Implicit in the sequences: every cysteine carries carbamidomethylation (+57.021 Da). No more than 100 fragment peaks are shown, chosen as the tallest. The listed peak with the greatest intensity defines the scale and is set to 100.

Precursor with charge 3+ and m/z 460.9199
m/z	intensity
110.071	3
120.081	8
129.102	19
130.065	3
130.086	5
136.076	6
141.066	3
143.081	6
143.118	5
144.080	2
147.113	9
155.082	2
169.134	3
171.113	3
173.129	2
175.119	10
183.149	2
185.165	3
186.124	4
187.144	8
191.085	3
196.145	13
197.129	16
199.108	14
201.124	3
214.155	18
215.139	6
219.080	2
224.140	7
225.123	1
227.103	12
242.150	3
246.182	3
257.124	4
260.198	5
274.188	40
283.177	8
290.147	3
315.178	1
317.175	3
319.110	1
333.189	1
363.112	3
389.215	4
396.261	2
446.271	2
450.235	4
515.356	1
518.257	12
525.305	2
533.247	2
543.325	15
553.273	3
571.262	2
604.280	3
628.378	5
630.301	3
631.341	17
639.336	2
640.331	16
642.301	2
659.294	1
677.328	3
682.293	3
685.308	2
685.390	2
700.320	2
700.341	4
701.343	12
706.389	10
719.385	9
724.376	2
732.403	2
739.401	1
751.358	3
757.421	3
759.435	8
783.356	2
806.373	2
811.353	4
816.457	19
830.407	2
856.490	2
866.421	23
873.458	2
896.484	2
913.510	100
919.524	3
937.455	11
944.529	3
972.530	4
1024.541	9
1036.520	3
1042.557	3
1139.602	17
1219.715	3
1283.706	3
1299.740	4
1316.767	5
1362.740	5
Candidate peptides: {"QLPEPGKLEDVR": 0.50, "QLPEPGKIEDVR": 0.50}
Leucine and isoleucine cannot be told apart here.
Neutral mass: 1379.738 Da
Labelled peaks (first sequence):
155.08 → internal PG
175.12 → y1
186.12 → internal GK
199.11 → internal PE-28
214.16 → a2
224.14 → b2-18
225.12 → b2-17
227.10 → internal PE
242.15 → b2
274.19 → y2
283.18 → internal PGK
389.22 → y3
396.26 → internal PGKL
450.24 → b4-18
518.26 → y4
525.31 → internal PGKLE
631.34 → y5
640.33 → internal PGKLED
732.40 → b7-18
759.44 → y6
816.46 → y7
896.48 → y8-17
913.51 → y8
1024.54 → y9-18
1042.56 → y9
1139.60 → y10

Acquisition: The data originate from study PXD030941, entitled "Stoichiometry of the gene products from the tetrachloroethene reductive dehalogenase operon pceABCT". The proteins had been digested by trypsin. Data acquired on Orbitrap Exploris 480.